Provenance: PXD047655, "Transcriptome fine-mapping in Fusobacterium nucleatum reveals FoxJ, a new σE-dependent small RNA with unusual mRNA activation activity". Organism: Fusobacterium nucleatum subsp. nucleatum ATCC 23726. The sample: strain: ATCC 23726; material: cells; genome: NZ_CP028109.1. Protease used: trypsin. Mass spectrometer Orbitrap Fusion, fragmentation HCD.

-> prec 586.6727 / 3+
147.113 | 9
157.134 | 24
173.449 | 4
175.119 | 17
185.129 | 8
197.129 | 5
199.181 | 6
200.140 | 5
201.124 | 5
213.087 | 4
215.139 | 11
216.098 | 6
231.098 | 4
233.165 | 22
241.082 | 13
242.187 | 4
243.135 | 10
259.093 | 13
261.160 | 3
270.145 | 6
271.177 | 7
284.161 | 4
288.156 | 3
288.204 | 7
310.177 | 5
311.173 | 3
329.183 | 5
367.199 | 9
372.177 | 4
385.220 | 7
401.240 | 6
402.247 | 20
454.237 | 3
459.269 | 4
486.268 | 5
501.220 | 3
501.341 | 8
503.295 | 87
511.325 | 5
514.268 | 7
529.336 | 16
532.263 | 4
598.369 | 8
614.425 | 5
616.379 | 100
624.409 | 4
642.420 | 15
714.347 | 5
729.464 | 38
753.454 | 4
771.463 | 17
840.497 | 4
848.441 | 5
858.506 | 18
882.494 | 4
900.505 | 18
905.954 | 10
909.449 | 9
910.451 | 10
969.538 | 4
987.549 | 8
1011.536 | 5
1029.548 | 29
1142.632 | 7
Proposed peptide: KLSTVLEEEILTNIR
P(correct): 0.99
Calculated monoisotopic mass: 1756.9935 Da; Mass error: +1.6 ppm; Intensity explained: 78%; Bonds covered: 11 of 14; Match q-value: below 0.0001
Explained peaks: 616.379 (y5); 503.295 (y4); 729.464 (y6); 1029.548 (b9); 402.247 (y3); 858.506 (y7); 900.505 (b8); 175.119 (y1); 771.463 (b7); 529.336 (b5); 642.420 (b6); 259.093 (int. EE); 241.082 (int. EE-H2O); 215.139 (int. LT); 243.135 (int. LE); 598.369 (y5-H2O); 501.341 (a5); 987.549 (y8); 271.177 (y2-NH3); 288.204 (y2); 385.220 (y3-NH3); 1142.632 (b10); 216.098 (int. TN); 401.240 (int. LSTV); 270.145 (int. STV-H2O); 511.325 (b5-H2O); 486.268 (y4-NH3); 1011.536 (b9-H2O); 329.183 (int. LTN); 201.124 (int. LS); 197.129 (int. LT-H2O); 614.425 (a6); 882.494 (b8-H2O); 840.497 (y7-H2O); 372.177 (int. LEE); 231.098 (int. EE-CO); 242.187 (b2); 624.409 (b6-H2O); 969.538 (y8-H2O); 753.454 (b7-H2O); 288.156 (int. STV); 311.173 (int. LTN-H2O); 501.220 (int. LEEE)